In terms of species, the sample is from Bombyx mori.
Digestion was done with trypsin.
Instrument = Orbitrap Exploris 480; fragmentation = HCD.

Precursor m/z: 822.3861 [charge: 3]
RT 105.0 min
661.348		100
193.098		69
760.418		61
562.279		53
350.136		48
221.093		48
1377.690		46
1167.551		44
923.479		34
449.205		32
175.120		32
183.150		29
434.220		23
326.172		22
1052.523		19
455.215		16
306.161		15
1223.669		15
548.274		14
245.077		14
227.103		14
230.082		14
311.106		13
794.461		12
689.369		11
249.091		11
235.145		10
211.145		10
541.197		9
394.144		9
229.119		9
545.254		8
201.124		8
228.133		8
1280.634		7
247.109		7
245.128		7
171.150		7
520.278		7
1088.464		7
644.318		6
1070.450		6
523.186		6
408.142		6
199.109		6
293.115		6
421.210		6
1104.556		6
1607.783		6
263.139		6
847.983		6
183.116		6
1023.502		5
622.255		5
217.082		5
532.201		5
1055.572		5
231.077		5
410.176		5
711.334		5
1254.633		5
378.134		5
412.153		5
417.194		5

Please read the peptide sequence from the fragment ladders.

The 3+ precursor at m/z 822.3861 corresponds to a neutral mass of 2464.136 Da.

We read the y series from the C-terminus, starting from water plus a proton (19.018):
y1 175.120: +156.102 = R
y2 306.161: +131.041 = M
y3 434.220: +128.059 = Q
y4 562.279: +128.059 = Q
y5 661.348: +99.069 = V
y6 760.418: +99.070 = V
y7 923.479: +163.061 = Y
y8 1052.523: +129.044 = E
y9 1167.551: +115.028 = D
y10 1280.634: +113.083 = L/I
y11 1377.690: +97.056 = P
y13 1607.783: +230.093 = a gap that may be E + T, or M + V (this step gives no order)
Going from the last y ion to the whole peptide (MH+): 857.36 = a gap, left open

b series, reading in from the N-terminus, initial value a proton (1.007):
b2 221.093: +220.086 = a gap that may be G + Y (this step gives no order)
b3 350.136: +129.043 = E
b4 449.205: +99.069 = V
b5 548.274: +99.069 = V
b6 711.334: +163.060 = Y
b(n) 1088.464: +377.130 = a gap, left open

Given the precursor mass, the b ion at 711.334 and the y ion at 1607.783 break bonds that are 147.03 apart: M(+15.99)

The steps fix (220.086 Da)EVVYM[Oxidation](230.093 Da)PLDEYVVQQMR, where a mass stands for residues that they leave open. L = Leu or Ile.

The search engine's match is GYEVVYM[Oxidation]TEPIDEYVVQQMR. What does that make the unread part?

The gap of 220.086 is GY, calculated 220.085.
The gap of 230.093 is TE, calculated 230.090.
Whole peptide: calculated 2464.129 Da, measured 2464.136.

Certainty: 0.99
Peak assignments:
* 175.120 = y1
* 183.150 = internal-PI-CO
* 193.098 = a2
* 199.109 = internal-EP-CO
* 201.124 = internal-EV-CO
* 211.145 = internal-PI
* 217.082 = internal-DE-CO
* 221.093 = b2
* 227.103 = internal-EP
* 228.133 = internal-VQ
* 229.119 = internal-EV
* 235.145 = internal-VY-CO
* 245.077 = internal-DE
* 249.091 = internal-M[Oxidation]T
* 263.139 = internal-VY
* 293.115 = internal-YE
* 306.161 = y2
* 311.106 = internal-YM[Oxidation]
* 326.172 = internal-PID
* 350.136 = b3
* 378.134 = internal-M[Oxidation]TE
* 394.144 = internal-YM[Oxidation]T-H2O
* 408.142 = internal-DEY
* 410.176 = internal-VYM[Oxidation]
* 412.153 = internal-YM[Oxidation]T
* 417.194 = y3-NH3
* 421.210 = a4
* 434.220 = y3
* 449.205 = b4
* 455.215 = internal-EPID
* 520.278 = a5
* 541.197 = internal-YM[Oxidation]TE
* 545.254 = y4-NH3
* 548.274 = b5
* 562.279 = y4
* 644.318 = y5-NH3
* 661.348 = y5
* 711.334 = b6
* 760.418 = y6
* 923.479 = y7
* 1052.523 = y8
* 1070.450 = b9-H2O
* 1088.464 = b9
* 1167.551 = y9
* 1280.634 = y10
* 1377.690 = y11
* 1607.783 = y13